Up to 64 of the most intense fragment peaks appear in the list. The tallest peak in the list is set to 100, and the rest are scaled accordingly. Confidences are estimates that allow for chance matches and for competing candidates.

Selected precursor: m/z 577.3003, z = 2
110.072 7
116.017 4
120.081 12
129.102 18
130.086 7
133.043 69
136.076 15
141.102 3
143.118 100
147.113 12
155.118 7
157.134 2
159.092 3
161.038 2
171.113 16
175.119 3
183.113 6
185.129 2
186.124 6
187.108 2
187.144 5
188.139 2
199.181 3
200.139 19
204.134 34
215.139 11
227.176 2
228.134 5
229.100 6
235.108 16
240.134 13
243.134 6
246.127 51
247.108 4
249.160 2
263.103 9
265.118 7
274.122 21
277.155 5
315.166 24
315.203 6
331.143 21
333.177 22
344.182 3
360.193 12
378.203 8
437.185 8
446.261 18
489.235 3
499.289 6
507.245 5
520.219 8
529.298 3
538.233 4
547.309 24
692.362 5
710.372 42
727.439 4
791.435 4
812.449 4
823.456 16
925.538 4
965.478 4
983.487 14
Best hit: GIC(cam)LYTLEGK (99%)
Molecular formula: C51H84N12O16S
Monoisotopic mass: 1152.5849 Da
Matched intensity: 79%
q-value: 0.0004
Matched peaks:
- y1-H2O, 129.102
- y1-NH3, 130.086
- C(cam) immonium, 133.043
- Y immonium, 136.076
- a2, 143.118
- y1, 147.113
- b2, 171.113
- y2-H2O, 186.124
- y2-NH3, 187.108
- int(TL-CO), 187.144
- y2, 204.134
- int(TL), 215.139
- int(LE), 243.134
- int(IC(cam)-CO), 246.127
- int(YT-H2O), 247.108
- int(LY-CO), 249.160
- int(YT), 265.118
- int(IC(cam)), 274.122
- int(LY), 277.155
- y3-H2O, 315.166
- b3, 331.143
- y3, 333.177
- int(TLE), 344.182
- int(LYT-H2O), 360.193
- int(LYT), 378.203
- int(C(cam)LY), 437.185
- y4, 446.261
- int(YTLE), 507.245
- y5-H2O, 529.298
- int(C(cam)LYT), 538.233
- y5, 547.309
- y6-H2O, 692.362
- y6, 710.372
- y7, 823.456
- y8-H2O, 965.478
- y8, 983.487

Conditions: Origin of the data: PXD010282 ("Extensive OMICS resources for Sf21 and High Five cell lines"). Species in the dataset: Spodoptera frugiperda and Trichoplusia ni. Sample details: strain: Sf21; material: cells; extract: tryptic peptides, high pH reversed-phase prefractionated; method: MaxQuant Andromeda peak list, HCD FTMS. Proteins were subjected to digestion with trypsin. These are deconvoluted peaks, so an ion of higher charge, the precursor included, can appear at its 1+ m/z.